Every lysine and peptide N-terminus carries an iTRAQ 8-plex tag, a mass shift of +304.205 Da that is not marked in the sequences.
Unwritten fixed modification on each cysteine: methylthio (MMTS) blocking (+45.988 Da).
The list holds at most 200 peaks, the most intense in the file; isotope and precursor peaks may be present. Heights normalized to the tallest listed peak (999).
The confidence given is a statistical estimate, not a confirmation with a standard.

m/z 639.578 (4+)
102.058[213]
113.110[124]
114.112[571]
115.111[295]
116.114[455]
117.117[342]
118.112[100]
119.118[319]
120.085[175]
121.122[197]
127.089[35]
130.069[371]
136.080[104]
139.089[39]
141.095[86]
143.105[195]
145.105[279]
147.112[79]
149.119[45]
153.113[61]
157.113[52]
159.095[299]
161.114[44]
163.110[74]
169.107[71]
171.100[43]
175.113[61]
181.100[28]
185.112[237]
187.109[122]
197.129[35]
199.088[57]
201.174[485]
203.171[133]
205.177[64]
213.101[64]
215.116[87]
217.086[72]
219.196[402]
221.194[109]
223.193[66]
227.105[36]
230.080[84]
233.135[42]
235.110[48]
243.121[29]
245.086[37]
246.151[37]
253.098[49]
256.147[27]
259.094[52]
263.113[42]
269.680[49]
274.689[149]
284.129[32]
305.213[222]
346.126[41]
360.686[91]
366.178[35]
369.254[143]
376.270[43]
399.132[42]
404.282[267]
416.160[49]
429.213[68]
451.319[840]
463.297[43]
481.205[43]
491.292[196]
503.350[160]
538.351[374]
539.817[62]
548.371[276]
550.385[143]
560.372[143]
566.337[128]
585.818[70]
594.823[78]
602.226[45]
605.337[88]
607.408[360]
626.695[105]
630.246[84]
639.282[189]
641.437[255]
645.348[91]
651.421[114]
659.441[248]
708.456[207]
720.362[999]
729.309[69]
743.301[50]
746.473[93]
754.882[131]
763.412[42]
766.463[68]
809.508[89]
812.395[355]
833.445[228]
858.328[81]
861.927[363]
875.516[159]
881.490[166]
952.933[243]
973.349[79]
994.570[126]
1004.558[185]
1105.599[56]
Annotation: y1 +K 451.319, y2 +S 538.351, y2^2 269.680, y4 +DI 766.463, y5 +D 881.490, y6 +L 994.570, y10^2 754.882, y11^2 +D 812.395, y12^2 +V 861.927, b1 +W 491.292, b2 +N 605.337, b3 +D 720.362, b4 +I 833.445, b13^2 952.933, a1 463.297, DHL internal 366.178, DDHL internal 481.205, whole tag 305.213, tag reporter 113.110, tag reporter 114.112, tag reporter 115.111, tag reporter 116.114, tag reporter 117.117, tag reporter 118.112, tag reporter 119.118, tag reporter 121.122
Candidates:
1. WNDIVDFDDHLDDISK (0.99)
Modifications: only the fixed ones
Monoisotopic mass: 2554.2801 Da
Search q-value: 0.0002
Measured neutral mass: 2554.283 Da

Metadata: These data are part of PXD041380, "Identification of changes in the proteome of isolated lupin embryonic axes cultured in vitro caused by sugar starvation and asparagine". Species listed for the study: Lupinus albus and Lupinus mutabilis. Experimental condition: material: embryonic axes; time: 96 h in vitro culture; medium: Heller medium. For digestion, trypsin was used. Acquired on Q Exactive.